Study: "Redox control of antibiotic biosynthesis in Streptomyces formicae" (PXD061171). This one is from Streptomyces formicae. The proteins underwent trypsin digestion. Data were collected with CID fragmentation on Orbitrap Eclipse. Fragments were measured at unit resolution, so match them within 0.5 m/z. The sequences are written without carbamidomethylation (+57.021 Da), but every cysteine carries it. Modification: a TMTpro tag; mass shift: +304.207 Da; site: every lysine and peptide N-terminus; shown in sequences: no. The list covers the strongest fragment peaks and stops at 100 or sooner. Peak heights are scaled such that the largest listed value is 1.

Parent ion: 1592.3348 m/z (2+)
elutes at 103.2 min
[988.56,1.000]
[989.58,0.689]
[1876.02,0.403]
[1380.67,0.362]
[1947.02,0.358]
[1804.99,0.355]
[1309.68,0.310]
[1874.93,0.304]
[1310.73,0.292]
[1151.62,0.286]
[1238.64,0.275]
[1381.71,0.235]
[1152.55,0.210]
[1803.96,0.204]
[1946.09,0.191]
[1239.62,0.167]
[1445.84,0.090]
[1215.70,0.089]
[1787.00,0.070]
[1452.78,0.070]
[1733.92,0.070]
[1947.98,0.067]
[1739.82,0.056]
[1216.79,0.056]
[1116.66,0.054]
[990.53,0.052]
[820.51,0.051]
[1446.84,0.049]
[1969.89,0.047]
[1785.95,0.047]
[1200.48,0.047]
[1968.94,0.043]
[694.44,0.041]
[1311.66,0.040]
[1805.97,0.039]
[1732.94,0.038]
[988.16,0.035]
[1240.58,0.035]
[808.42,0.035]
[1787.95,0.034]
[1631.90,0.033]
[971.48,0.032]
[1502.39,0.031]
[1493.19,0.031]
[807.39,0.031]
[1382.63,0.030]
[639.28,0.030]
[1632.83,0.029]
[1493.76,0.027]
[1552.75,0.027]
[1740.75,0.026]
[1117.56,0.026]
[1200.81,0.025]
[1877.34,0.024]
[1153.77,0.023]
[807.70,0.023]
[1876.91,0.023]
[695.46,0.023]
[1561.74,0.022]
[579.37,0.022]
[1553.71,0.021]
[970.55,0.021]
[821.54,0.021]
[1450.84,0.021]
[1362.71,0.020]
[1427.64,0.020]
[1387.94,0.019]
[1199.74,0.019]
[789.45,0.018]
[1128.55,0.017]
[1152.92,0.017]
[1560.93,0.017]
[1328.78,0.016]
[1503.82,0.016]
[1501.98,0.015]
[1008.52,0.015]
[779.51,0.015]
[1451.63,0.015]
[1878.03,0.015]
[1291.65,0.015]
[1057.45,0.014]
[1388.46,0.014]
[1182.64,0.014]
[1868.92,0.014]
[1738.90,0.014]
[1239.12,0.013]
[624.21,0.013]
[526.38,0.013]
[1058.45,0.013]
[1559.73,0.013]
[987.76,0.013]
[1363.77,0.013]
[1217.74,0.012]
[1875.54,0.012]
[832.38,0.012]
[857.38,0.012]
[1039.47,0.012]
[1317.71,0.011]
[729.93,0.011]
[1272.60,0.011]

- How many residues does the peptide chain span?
  A total of 28 residues.

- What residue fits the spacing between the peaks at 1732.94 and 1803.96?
  Subtraction gives 71.02, which matches the residue mass of alanine (A) (71.04).

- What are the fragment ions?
  y7: 820.51
y9: 988.56
y10: 1151.62
y11: 1238.64
y12: 1309.68
y13: 1380.67
y15: 1552.75
y19: 1968.94
b8: 1116.66
b9: 1215.70
b11: 1445.84
b13: 1631.90
b14: 1732.94
b15: 1803.96
b16: 1874.93
b17: 1946.09
y9-H2O: 970.55
y9-NH3: 971.48
y13-H2O: 1362.71
b15-H2O: 1785.95
b15-NH3: 1787.00
y7 isotope: 821.54
y9 isotope: 989.58
b8 isotope: 1117.56
y10 isotope: 1152.55
b9 isotope: 1216.79
y12 isotope: 1310.73
y13-H2O isotope: 1363.77
y13 isotope: 1381.71
b11 isotope: 1446.84
y15 isotope: 1553.71
b13 isotope: 1632.83
b15-NH3 isotope: 1787.95
y19 isotope: 1969.89

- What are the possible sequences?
    VVDITGQVVTEDATAAASYPAPVITDIY	near certain, 99%

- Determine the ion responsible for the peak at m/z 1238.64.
  The peak at m/z 1238.64 comes from y11, that is, the last 11 residues (SYPAPVITDIY), charge 1+.

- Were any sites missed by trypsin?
  Missed cleavages: none.

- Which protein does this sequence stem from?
  Uncharacterized protein (KY5_6405c, A0A291QIZ3), residues 143 to 170.